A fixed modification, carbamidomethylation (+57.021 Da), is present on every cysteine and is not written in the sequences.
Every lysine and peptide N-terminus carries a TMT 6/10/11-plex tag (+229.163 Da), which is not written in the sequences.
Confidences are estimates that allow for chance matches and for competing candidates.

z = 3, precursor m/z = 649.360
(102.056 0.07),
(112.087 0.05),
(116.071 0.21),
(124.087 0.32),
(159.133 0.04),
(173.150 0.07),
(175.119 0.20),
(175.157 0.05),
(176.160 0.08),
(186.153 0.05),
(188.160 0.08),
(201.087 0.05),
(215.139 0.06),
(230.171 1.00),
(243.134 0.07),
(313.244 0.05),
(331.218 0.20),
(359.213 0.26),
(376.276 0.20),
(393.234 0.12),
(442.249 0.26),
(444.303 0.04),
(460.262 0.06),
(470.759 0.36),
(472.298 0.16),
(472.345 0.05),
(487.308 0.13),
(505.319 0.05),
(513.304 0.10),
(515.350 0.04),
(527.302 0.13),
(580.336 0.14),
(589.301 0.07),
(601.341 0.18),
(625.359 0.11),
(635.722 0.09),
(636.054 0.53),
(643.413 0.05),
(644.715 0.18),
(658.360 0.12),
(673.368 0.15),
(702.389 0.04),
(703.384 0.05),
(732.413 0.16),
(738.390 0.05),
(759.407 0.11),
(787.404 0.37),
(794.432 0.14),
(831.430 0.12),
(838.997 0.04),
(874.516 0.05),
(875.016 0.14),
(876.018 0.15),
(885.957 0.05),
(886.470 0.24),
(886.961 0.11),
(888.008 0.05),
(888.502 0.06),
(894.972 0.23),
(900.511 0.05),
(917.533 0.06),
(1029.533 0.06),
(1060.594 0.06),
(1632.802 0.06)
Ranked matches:
1. ELEGEVE(+14.02)NE(+14.02)QKR, 0.90
Modifications: methylation on E7 and methylation on E9
Chemical formula: C77[13C]8H142N20[15N]2O29
Share of listed intensity explained: 43%
Bonds covered: 8 of 11
Neutral mass: 1945.058 Da
Residues whose order the peaks leave open: N8-K11
Ion assignments:
230.171: cleaved tag
787.404: b5
359.213: b1
886.470: b6
175.119: y1
331.218: a1
601.341: b3
472.298: b2
673.368: y9++
580.336: y7++
794.432: y11++
658.360: b4
759.407: a5
102.056: imm. E
1060.594: y6
1029.533: b7
917.533: y5
643.413: y3-NH3
900.511: y5-NH3
112.087: imm. R-NH3
444.303: a2
515.350: y2-NH3

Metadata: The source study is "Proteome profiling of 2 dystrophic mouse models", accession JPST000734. This sample is of Mus musculus origin. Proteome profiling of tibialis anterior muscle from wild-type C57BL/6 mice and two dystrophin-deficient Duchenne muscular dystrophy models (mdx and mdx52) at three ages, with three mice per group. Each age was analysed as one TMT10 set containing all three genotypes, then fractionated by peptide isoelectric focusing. Sample conditions: strain: C57BL/6 background; material: tibialis anterior muscle; health: mixed: healthy and Duchenne muscular dystrophy models; time: 16 weeks of age; multiplexed genotypes: wild type, mdx, mdx52 (3 mice each); fraction: IEF fraction 71. Enzyme: trypsin. Tandem mass spectra were obtained on Q Exactive by means of HCD fragmentation.